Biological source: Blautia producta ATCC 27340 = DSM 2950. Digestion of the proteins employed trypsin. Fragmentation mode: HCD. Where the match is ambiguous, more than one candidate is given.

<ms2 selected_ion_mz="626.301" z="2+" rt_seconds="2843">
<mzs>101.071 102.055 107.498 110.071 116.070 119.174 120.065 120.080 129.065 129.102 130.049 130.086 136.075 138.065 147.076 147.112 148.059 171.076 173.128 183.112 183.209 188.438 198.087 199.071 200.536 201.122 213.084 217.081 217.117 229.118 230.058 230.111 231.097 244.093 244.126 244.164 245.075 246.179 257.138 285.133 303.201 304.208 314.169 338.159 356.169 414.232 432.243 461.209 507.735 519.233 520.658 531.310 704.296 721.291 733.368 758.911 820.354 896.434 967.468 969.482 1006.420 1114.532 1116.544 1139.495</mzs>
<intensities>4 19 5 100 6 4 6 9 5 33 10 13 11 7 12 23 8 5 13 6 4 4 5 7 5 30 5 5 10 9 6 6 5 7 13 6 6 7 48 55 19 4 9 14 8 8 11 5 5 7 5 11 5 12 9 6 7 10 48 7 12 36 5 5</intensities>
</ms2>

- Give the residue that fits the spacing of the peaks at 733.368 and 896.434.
  A gap of 163.066 fits tyrosine (Y), residue mass 163.063.

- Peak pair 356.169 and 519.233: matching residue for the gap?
  Gap 163.064: tyrosine (Y), residue mass 163.063.

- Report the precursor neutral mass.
  1250.587 Da; that is (m/z − 1.00728) times 2.

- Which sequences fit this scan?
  {"HFAYSDVEGVK": "90%"}

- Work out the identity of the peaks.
  147.112 y1 | 246.179 y2 | 303.201 y3 | 432.243 y4 | 531.310 y5 | 733.368 y7 | 896.434 y8 | 967.468 y9 | 1114.532 y10 | 285.133 b2 | 356.169 b3 | 519.233 b4 | 721.291 b6 | 820.354 b7 | 1006.420 b9 | 129.102 y1-H2O | 130.086 y1-NH3 | 414.232 y4-H2O | 338.159 b3-H2O | 257.138 a2 | 201.122 int(VE-CO) | 229.118 int(VE) | 102.055 Imm-E | 110.071 Imm-H | 120.080 Imm-F | 136.075 Imm-Y

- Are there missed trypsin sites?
  Count: 0.

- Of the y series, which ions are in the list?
  y1, y2, y3, y4, y5, y7, y8, y9 and y10.

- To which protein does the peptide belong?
  Toxin PIN (GXM18_07810, A0ABX6J5M8), residues 63 to 73.

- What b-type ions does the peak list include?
  b2, b3, b4, b6, b7 and b9.